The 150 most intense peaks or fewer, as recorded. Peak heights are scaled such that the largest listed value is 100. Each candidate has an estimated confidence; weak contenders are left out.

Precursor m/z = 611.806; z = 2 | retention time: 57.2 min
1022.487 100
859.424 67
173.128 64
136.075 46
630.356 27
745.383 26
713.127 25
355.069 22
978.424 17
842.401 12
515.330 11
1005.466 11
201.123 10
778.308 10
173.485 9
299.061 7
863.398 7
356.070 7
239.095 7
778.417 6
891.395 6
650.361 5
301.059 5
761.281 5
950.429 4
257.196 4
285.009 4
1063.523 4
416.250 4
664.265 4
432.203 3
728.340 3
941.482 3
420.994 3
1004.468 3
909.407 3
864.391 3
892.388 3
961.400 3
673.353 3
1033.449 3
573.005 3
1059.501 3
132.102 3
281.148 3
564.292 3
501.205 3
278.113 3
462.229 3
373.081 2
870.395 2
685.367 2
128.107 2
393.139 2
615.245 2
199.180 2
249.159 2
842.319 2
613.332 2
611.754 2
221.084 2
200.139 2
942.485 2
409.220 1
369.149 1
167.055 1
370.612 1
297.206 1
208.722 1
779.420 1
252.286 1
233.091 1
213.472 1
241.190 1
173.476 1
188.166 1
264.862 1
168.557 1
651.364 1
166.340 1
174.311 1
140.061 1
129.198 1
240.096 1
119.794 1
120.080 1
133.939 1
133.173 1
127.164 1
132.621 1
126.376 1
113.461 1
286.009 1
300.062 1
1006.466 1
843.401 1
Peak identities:
132.102,y(1)
515.330,y(4)
630.356,y(5)
745.383,y(6)
859.424,y(7)
1022.487,y(8)
201.123,b(2)
978.424,b(8)
842.401,y(7)-NH3
1004.468,y(8)-H2O
1005.466,y(8)-NH3
961.400,b(8)-NH3
173.128,a(2)
950.429,a(8)
278.113,internal-YN
393.139,internal-YND
501.205,internal-NDDR
136.075,immonium Y
843.401,y(7)-NH3 isotope
1006.466,y(8)-NH3 isotope
Shortlist:
1. SLYNDDRNLL	0.99
Mods: none
Elemental formula: C52H83N15O19
Bond coverage: 7 of 9
Source protein: AF4/FMR2 family member 1 (AFF1, P51825)
Protein positions: 6-15
Residues whose order the peaks leave open: S1-L2, R7-N8
Apparently also in the isolation window: TLHGLQQYYV (2+, m/z 611.32): y(2) 281.148, b(4) 409.220, b(6) 650.361, b(7) 778.417, b(8) 941.482

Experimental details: The sample derives from Homo sapiens. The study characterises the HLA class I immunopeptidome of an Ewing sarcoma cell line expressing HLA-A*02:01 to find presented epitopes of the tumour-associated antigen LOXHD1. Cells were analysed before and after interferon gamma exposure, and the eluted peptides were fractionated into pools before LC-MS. Recorded for this sample: run type: fraction series; strain: SK-N-MC expressing HLA-A*02:01; material: cells; health: Ewing sarcoma; treatment: untreated; extract: HLA class I peptides (bb7.2 immunoprecipitation); fraction: 10. These are peptides measured without any protease digest. Mass spectrometer: Orbitrap Fusion.